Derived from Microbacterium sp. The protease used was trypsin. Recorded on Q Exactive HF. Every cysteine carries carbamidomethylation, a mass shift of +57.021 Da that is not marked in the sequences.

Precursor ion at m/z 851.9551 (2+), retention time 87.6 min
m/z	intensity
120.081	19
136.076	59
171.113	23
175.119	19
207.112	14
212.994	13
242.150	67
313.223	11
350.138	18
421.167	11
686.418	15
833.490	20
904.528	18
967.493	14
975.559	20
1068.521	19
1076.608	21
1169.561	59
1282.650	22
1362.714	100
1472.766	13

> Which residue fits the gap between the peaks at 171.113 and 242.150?
gap=71.037; residue=alanine (A); residue mass=71.037

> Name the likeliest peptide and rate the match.
#1 IGAVGNDTAAFGVELLR - highly likely, 90%

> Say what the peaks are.
120.081 imm F, 171.113 b2, 175.119 y1, 242.150 b3, 686.418 y6, 833.490 y7, 904.528 y8, 975.559 y9, 1076.608 y10, 1362.714 y13

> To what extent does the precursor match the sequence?
The calculated value is m/z 851.9598, and the resulting error is -5.5 ppm.

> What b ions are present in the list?
b2 and b3.